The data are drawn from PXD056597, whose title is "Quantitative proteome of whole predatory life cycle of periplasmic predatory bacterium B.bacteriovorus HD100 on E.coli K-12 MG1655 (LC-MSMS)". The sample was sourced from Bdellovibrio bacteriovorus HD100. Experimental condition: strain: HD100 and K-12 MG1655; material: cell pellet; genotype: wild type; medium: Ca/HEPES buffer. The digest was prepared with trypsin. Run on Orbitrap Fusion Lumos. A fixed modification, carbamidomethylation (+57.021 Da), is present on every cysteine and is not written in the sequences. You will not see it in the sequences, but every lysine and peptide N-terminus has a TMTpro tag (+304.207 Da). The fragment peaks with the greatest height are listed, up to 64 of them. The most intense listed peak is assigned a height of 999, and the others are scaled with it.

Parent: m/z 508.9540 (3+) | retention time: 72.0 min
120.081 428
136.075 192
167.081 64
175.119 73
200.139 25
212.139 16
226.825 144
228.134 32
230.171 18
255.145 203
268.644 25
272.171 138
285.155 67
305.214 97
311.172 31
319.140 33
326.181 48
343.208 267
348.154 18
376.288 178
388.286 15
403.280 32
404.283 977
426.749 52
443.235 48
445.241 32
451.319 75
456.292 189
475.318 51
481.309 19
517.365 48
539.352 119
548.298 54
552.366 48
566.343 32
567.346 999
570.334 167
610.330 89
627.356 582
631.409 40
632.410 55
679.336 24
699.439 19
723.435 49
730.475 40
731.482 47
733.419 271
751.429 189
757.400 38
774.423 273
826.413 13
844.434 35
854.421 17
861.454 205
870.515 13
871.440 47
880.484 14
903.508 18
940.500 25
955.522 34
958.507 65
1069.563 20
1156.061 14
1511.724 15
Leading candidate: VYPSFGNLAPR
Estimated confidence: 99%
PTMs: only the fixed ones
Molecular formula: C65[13C]7H110N16[15N]2O18
Calculated monoisotopic mass: 1523.8421 Da
Intensity explained: 84%
Backbone bonds with an ion: 10 of 10
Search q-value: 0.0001
Protein match: succinate dehydrogenase (sdhA, Q6MRQ0)
Position in protein: 322-332
Species: Bdellovibrio bacteriovorus
Residues whose order the peaks leave open: none
Interpreted peaks:
120.081 → imm F
136.075 → imm Y
175.119 → y1
200.139 → NL-CO internal
228.134 → NL internal
255.145 → y2-NH3
272.171 → y2
285.155 → GNL internal
305.214 → whole tag
319.140 → FGN internal
326.181 → y3-NH3
343.208 → y3
348.154 → YPS internal
376.288 → a1
404.283 → b1
456.292 → y4
539.352 → a2
567.346 → b2
570.334 → y5
610.330 → y6-NH3
627.356 → y6
723.435 → a4
733.419 → b4-H2O
751.429 → b4
757.400 → y7-NH3
774.423 → y7
844.434 → y8-NH3
861.454 → y8
880.484 → b5-H2O
940.500 → y9-H2O
955.522 → b6
958.507 → y9
1069.563 → b7